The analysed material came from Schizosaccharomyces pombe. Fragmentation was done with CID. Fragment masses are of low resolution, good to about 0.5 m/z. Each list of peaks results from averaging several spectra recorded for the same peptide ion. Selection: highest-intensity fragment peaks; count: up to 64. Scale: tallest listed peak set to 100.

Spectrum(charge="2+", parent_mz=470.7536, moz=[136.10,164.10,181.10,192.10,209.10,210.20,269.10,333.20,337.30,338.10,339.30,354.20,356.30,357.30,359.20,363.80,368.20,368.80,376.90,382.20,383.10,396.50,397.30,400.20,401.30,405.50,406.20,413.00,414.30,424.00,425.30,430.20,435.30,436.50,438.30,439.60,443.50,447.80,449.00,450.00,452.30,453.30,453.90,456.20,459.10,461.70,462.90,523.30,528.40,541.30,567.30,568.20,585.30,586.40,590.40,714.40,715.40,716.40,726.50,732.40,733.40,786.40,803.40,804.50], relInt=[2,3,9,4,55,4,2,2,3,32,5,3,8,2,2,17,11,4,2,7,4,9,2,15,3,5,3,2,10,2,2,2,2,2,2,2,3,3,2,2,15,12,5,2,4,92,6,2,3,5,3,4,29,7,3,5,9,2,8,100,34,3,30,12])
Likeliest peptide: HAFGKPNGL
Match confidence: 0.99
Modified residues: none | Chemical formula: C43H65N13O11 | Calculated monoisotopic mass: 939.4926 Da | Order not shown by the fragments: P6-L9
Fragment annotation: {"y4": 400.20, "y5": 528.40, "y6": 585.30, "y7": 732.40, "y8": 803.40, "b2": 209.10, "b3": 356.30, "b5": 541.30, "y4-H2O": 382.20, "y6-H2O": 567.30, "y7-H2O": 714.40, "y7-NH3": 715.40, "y8-NH3": 786.40, "b3-H2O": 338.10, "b5-H2O": 523.30, "a2": 181.10, "precursor-H2O^2": 461.70, "b3 13C": 357.30, "y4 13C": 401.30, "y6 13C": 586.40, "y7-NH3 13C": 716.40, "y7 13C": 733.40, "y8 13C": 804.50}